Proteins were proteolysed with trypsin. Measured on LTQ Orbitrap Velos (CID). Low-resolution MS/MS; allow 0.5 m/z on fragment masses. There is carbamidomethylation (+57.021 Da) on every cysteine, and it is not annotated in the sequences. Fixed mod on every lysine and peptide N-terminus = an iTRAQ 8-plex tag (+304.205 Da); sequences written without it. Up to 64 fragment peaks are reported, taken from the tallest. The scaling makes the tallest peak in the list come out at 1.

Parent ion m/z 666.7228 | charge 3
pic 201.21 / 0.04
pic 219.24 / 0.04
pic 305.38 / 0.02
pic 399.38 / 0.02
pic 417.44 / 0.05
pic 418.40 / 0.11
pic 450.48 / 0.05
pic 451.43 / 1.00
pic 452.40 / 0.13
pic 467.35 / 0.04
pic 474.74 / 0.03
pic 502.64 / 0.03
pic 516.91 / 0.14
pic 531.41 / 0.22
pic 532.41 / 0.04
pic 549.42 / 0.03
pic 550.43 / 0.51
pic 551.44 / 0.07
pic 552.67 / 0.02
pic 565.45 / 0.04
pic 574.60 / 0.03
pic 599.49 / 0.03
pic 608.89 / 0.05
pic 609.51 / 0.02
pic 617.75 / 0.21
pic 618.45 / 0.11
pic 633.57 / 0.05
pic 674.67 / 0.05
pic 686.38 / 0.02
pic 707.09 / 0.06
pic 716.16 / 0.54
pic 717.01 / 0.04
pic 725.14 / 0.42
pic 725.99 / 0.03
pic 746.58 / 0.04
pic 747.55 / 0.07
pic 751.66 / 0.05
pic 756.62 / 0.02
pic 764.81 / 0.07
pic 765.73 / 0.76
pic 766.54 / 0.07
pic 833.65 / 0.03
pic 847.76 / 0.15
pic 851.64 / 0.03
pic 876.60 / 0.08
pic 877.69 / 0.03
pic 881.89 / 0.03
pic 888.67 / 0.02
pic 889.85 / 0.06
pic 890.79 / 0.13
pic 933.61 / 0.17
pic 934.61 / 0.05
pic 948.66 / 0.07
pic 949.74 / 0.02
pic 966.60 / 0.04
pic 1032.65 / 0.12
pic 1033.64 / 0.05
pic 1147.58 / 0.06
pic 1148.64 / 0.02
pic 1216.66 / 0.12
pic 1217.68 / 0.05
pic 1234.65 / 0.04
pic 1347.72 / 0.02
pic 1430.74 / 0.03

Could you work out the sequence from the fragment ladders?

Given a precursor m/z of 666.7228 and a charge of 3+, the neutral mass equals 1997.147 Da.

For the y series, read from the C-terminus and start from water plus a proton (19.018):
y1 451.43: +432.41 = K(+304.21)
y2 550.43: +99.00 = V
y 851.64: +301.21 = possibly D + W (order not shown)
y 966.60: +114.96 = D
From the final y ion to the full peptide (MH+): 1031.55 = an open gap

Take a proton (1.007) as the start and read the b series from the N-terminus:
b1 418.40: +417.39 = L/I with the terminal +304.21
b2 531.41: +113.01 = L/I
b 876.60: +345.19 = an open gap
b 933.61: +57.01 = G
b 1032.65: +99.04 = V
b 1147.58: +114.93 = D
b 1234.65: +87.07 = S
b 1347.72: +113.07 = L/I
Last b -> MH+ - H2O (whole peptide): 632.42 = an open gap

Across the two ladders, b 1347.72 to the complement of y 550.43: 101.01 = T

These singly charged ions give only part of the sequence: LL{345.19}GVDSLTVK. Any L could be I.

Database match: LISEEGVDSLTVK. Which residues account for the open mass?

Gap 345.19 -> SEE (345.117)
Whole peptide: calculated 1997.151 Da, measured 1997.147.

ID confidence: firm, 99%
Fragment assignments: 451.43: y1 | 765.73: b12-H2O++ | 716.16: b11-H2O++ | 550.43: y2 | 725.14: b11++ | 531.41: b2 | 617.75: b9++ or y9-H2O++ | 933.61: b6 | 516.91: b7++ | 452.40: y1 13C | 1216.66: b9-H2O | 1032.65: b7 | 418.40: b1 | 876.60: b5 | 948.66: y6-H2O | 551.44: y2 13C | 1147.58: b8 | 1033.64: b7 13C | 608.89: b9-H2O++ | 934.61: b6 13C | 1217.68: b9-H2O 13C | 633.57: y3-H2O | 674.67: b10++ | 966.60: y6 | 467.35: b6++ | 746.58: y4-H2O | 565.45: b8-H2O++ | 1234.65: b9 | 833.65: y5-H2O | 851.64: y5 | 574.60: b8++ | 877.69: b5 13C | 949.74: y6-H2O 13C | 1148.64: b8 13C | 1347.72: b10